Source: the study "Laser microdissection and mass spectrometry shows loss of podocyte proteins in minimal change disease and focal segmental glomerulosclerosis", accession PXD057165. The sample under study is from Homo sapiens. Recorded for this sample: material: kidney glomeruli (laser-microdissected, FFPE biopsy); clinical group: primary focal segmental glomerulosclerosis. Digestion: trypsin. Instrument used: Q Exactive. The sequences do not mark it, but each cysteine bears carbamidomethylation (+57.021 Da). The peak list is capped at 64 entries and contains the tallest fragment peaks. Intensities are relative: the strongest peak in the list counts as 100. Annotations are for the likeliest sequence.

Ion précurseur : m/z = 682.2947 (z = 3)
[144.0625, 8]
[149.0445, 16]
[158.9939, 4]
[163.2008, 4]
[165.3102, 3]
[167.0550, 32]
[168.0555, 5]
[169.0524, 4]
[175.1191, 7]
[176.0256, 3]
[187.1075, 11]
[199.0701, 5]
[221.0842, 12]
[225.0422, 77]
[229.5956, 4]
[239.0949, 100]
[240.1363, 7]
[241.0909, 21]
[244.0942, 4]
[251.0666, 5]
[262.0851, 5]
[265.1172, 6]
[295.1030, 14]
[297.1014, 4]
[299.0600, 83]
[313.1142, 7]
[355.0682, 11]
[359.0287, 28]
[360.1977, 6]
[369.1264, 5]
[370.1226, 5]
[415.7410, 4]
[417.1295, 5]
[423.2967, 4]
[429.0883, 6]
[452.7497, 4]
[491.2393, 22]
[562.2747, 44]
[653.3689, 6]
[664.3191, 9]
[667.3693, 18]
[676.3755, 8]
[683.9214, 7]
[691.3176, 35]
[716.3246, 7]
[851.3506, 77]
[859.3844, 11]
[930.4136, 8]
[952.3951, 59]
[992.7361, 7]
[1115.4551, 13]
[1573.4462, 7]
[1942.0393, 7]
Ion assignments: {"175.1191": "y1", "187.1075": "a2", "360.1977": "y3", "491.2393": "y4", "562.2747": "y5", "691.3176": "y6", "851.3506": "y7", "859.3844": "b8", "930.4136": "b9", "952.3951": "y8", "1115.4551": "y9"}
Peptide: DVKESDQGAYTCEAMNAR - high, 99%
Formula: C81H129N25O33S2
Error: -0.2 ppm
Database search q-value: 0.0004
From protein: Basement membrane-specific heparan sulfate proteoglycan core protein (HSPG2, P98160)
Position in protein: 468-485
Species: Homo sapiens
Precursor neutral mass: 2043.862 Da